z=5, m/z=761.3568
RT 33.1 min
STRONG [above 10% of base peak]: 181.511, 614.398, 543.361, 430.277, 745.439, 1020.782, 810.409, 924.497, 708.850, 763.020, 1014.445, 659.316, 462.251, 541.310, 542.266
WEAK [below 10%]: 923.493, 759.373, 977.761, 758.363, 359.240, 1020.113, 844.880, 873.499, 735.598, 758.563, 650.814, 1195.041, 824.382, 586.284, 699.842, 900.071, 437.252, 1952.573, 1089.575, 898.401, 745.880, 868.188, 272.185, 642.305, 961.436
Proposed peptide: IREAAPDGLC(+57.02)SFVTGTNRGDGC(+57.02)YTDDTQMAIALAR, fairly confident, 90%
Monoisotopic mass: 3801.7509 Da
Mass error: -0.9 ppm
Explained intensity: 52%
Bond coverage: 14 of 34
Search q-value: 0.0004
Taxon: Chlamydomonas reinhardtii
Fragment matches: y5++ = 272.185, y3 = 359.240, y4 = 430.277, y8++ = 437.252, b9++ = 462.251, b5 = 541.310, b10++ = 542.266, y5 = 543.361, y6 = 614.398, b12++ = 659.316, b13-H2O++ = 699.842, b13++ = 708.850, y7 = 745.439, b14++ = 759.373, b8 = 810.409, y8 = 873.499, b9 = 923.493, b28+++ = 1020.113, y10 = 1089.575

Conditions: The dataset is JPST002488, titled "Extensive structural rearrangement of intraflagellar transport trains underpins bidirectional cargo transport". Species sampled: Chlamydomonas reinhardtii. The sample: strain: CC-4422 (dhc1b-3, mt+); genotype: dhc1b-3 temperature-sensitive dynein-2 heavy chain mutant; material: cilia; treatment: 34 °C for 10 hours, in situ DSSO cross-linking; medium: Tris-acetate-phosphate (TAP); extract: DSSO cross-linked peptides, size exclusion chromatography fraction; fraction: SEC A4. Protein cleavage by trypsin. Data were collected on Orbitrap Eclipse.